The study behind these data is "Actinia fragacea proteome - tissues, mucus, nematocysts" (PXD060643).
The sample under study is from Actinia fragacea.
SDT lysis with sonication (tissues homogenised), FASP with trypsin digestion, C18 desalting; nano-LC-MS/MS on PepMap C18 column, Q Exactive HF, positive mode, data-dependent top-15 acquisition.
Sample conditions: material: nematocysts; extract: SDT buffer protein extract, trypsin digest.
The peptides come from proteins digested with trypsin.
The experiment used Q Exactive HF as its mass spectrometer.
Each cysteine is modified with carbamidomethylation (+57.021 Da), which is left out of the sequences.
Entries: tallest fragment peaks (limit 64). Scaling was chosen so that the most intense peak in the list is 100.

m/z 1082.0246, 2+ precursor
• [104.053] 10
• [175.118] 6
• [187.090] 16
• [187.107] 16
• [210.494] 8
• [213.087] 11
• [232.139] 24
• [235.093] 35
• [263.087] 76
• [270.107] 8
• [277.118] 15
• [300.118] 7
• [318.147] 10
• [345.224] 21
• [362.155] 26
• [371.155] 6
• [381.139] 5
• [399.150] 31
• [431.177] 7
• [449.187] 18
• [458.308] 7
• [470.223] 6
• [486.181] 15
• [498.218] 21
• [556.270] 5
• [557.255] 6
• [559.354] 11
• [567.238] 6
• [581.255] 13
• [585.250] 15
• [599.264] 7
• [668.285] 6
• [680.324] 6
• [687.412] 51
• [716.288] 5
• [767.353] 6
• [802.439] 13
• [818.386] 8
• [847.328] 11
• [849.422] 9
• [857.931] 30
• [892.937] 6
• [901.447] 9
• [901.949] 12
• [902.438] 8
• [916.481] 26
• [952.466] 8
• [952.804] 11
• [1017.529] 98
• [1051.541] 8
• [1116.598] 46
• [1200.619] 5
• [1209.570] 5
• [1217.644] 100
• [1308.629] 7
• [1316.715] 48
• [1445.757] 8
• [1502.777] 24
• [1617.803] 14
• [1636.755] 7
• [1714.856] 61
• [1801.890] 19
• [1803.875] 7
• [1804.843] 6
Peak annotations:
- y1, 175.118
- y2, 232.139
- y3, 345.224
- y4, 458.308
- y5, 559.354
- y7, 687.412
- y8, 802.439
- y9, 916.481
- y10, 1017.529
- y11, 1116.598
- y12, 1217.644
- y13, 1316.715
- y14, 1445.757
- y15, 1502.777
- y16, 1617.803
- y17, 1714.856
- y17++, 857.931
- y18, 1801.890
- y18++, 901.447
- b2, 263.087
- b3, 362.155
- b4, 449.187
- b8, 847.328
- y12-NH3, 1200.619
- y17-NH3++, 849.422
- y18-NH3++, 892.937
- b4-H2O, 431.177
- a2, 235.093
- internal VS, 187.107
- internal PD, 213.087
- internal PDG, 270.107
- internal SPD, 300.118
- internal MVS, 318.147
- internal PDGE, 399.150
- internal PDGEV, 498.218
- internal PDGEVT, 599.264
- imm. M, 104.053
- y18++ isotope, 901.949
Rank 1: MMVSPDGEVTVTNDGATILGR, probability 99%
Modifications: none | Chemical formula: C89H151N25O33S2 | Precursor error: -0.0 ppm | Matched intensity: 81% | Cleavages seen: 18 of 20 | From protein: T-complex protein 1 subunit epsilon (LOC116295640, A0A6P8I3I3) | Residues whose order the peaks leave open: G15-A16